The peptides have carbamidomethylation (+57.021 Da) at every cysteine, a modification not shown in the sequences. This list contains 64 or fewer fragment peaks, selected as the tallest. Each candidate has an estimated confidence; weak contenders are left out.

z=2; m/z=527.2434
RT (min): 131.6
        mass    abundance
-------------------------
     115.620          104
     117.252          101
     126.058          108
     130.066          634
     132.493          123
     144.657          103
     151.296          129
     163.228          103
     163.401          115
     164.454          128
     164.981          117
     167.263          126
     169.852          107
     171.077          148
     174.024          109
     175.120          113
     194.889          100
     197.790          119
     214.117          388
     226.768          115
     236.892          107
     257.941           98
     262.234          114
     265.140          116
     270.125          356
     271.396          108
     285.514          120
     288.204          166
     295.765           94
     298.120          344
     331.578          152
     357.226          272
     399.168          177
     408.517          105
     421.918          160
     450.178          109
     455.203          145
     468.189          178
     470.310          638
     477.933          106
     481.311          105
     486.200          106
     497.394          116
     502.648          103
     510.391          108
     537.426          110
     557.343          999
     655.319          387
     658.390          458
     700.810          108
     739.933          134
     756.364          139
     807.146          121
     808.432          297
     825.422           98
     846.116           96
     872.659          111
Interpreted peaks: 175.120 is y1+, 270.125 is a2+, 288.204 is y2+, 298.120 is b2+, 357.226 is y3-H3PO4+, 399.168 is b3+, 455.203 is y3+, 468.189 is b4-H2O+, 470.310 is y4-H3PO4+, 486.200 is b4+, 557.343 is y5-H3PO4+, 655.319 is y5+, 658.390 is y6-H3PO4+, 756.364 is y6+
Sequence: [Gln->pyro-Glu]-QWTSLS[Phospho]LR [99%]
Matched intensity: 43%
Protein's organism: Homo sapiens
Measured neutral mass: 1052.472 Da

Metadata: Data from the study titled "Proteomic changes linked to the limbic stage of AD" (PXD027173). Sample from Homo sapiens. Recorded for this sample: material: brain tissue, perirhinal cortex; clinical group: Alzheimer's disease (Braak stage III-IV); extract: Fe(III)-IMAC phosphopeptide enrichment. The digest was prepared with trypsin. Fragmentation was carried out by HCD, with Q Exactive HF as the instrument.